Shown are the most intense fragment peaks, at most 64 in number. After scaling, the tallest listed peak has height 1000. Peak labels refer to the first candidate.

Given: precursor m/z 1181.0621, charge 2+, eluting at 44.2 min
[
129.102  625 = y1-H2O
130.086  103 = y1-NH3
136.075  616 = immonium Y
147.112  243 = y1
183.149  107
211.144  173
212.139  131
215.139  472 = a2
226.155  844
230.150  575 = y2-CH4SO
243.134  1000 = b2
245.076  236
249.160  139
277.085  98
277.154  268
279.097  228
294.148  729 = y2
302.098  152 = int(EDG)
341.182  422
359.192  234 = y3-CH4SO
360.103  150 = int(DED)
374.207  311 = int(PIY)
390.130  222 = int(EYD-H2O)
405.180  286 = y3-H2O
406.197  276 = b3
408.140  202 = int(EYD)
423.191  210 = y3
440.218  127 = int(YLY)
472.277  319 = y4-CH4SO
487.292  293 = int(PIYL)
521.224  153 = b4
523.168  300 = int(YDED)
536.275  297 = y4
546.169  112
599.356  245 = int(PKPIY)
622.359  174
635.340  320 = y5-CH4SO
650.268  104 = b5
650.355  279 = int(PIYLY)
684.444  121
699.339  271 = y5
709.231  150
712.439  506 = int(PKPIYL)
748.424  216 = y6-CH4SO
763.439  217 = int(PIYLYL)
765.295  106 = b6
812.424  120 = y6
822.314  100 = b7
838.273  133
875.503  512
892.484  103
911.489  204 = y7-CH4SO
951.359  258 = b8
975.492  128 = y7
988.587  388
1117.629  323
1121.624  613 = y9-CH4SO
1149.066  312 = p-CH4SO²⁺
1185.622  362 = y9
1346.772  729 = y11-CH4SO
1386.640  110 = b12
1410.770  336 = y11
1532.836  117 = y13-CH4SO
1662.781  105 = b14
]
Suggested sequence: IEYDEDGEPKPIYLYLEM[+15.9949]K, 99%
PTMs: oxidation on M18 | Molecular formula: C108H161N21O36S | Mass error: -1.6 ppm | Matched intensity: 75% | Bond coverage: 15 of 18 | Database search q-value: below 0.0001 | Measured neutral mass: 2360.110 Da

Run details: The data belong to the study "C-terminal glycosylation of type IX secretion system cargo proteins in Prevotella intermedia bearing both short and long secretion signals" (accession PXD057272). Sample species: Prevotella intermedia ATCC 25611 = DSM 20706. Recorded for this sample: strain: ATCC 25611; medium: brain-heart infusion and tryptic soy broth with hemin, vitamin K and cysteine; time: 24 h growth. Digestion enzyme: trypsin. The experiment used Orbitrap Fusion Lumos as its mass spectrometer.